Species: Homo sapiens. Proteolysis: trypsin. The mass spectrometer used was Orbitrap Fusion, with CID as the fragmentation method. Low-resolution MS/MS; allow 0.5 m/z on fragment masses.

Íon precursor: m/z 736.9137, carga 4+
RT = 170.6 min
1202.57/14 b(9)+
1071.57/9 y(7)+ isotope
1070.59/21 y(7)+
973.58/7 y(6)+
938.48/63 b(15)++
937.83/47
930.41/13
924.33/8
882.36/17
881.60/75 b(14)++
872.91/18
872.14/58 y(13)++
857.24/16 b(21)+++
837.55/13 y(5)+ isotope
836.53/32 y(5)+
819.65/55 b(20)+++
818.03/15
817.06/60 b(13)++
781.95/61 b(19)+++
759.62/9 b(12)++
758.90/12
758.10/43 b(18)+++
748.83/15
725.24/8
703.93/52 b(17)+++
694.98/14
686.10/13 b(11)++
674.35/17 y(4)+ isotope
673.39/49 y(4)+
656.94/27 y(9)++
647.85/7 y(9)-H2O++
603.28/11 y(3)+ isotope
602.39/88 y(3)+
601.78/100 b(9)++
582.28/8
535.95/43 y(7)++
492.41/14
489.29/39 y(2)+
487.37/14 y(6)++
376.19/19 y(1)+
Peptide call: (tmt)-GSRPLLSFDPAFDELPHYALLK(tmt)
Certainty: very strong
Modified residues: a TMT 6/10/11-plex tag on the N-terminus and a TMT 6/10/11-plex tag on K22
Elemental formula: C133[13C]8H216N30[15N]2O36
Monoisotopic mass: 2943.6264 Da
Precursor error: -0.2 ppm
Cleavages seen: 12 of 21
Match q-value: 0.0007
Protein match: Ribosome biogenesis protein BRX1 homolog (BRIX1, Q8TDN6)
Position in protein: 161-182
Measured neutral mass: 2943.626 Da
Order not fixed by the main ion series: G1-D9, P10-A11